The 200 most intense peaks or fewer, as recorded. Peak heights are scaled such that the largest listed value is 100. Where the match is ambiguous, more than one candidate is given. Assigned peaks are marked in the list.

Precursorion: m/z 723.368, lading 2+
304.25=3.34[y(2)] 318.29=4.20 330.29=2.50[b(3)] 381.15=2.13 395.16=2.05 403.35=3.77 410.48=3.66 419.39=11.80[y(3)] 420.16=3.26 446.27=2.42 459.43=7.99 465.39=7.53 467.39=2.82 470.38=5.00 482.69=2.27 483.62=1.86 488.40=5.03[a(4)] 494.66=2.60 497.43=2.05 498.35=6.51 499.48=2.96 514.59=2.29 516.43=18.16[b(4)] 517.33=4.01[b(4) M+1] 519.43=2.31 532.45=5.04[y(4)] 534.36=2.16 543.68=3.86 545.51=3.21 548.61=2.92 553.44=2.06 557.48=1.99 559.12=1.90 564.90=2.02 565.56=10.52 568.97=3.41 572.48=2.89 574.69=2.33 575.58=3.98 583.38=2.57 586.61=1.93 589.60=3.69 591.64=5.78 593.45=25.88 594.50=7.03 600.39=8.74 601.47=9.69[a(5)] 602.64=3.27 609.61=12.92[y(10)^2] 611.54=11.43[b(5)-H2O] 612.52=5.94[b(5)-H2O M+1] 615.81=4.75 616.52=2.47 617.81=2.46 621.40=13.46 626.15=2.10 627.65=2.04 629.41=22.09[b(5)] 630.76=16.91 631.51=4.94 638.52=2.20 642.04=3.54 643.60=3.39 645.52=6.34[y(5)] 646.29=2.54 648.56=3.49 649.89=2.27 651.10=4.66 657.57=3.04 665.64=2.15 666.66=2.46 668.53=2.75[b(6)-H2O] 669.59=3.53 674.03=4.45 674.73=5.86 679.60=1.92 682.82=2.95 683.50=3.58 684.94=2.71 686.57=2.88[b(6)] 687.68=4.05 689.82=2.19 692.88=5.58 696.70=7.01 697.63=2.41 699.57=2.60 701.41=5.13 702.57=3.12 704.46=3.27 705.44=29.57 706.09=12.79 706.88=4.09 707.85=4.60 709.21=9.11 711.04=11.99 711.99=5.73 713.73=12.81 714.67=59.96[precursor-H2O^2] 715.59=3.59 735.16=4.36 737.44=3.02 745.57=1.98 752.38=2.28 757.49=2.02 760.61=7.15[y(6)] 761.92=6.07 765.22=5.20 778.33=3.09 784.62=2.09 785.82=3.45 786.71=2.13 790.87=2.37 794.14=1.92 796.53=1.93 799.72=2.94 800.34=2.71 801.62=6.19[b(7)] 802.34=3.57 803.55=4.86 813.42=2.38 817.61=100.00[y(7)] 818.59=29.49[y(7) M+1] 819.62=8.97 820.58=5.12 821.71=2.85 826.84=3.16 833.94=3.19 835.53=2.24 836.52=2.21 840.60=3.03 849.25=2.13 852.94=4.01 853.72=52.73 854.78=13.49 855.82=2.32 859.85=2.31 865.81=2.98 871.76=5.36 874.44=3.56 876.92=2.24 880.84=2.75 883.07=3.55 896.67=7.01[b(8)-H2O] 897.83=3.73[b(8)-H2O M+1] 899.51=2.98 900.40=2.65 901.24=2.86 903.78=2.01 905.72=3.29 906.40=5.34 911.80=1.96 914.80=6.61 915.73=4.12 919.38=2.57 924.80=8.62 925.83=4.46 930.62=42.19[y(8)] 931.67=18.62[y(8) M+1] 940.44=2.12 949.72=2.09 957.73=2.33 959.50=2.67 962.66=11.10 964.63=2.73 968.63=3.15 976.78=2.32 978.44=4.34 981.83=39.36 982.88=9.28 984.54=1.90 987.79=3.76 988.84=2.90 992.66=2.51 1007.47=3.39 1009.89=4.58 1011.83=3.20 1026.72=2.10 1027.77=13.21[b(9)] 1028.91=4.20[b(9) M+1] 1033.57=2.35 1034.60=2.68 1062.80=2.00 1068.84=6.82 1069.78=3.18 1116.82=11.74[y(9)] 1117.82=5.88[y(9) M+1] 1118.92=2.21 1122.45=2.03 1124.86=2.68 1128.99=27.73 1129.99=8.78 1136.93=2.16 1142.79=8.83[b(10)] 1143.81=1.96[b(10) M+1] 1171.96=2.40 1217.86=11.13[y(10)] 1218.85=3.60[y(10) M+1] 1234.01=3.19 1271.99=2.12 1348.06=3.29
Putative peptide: IDTWLGDLLDER
Chance of being right: 99%
Monoisotopic mass: 1444.7198 Da | Intensity explained: 36% | Bond coverage: 9 of 11 | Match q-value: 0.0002 | Order not shown by the fragments: I1-D2, E11-R12

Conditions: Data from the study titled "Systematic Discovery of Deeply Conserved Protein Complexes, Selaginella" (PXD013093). Species: Selaginella moellendorffii. Sample conditions: run type: fraction series; material: green tissue; extract: native protein extract, size exclusion chromatography; fraction: SEC fraction 12. Proteins were subjected to digestion with trypsin. Instrument: Orbitrap Fusion Lumos. MS2 resolution: low (0.5 m/z tolerance).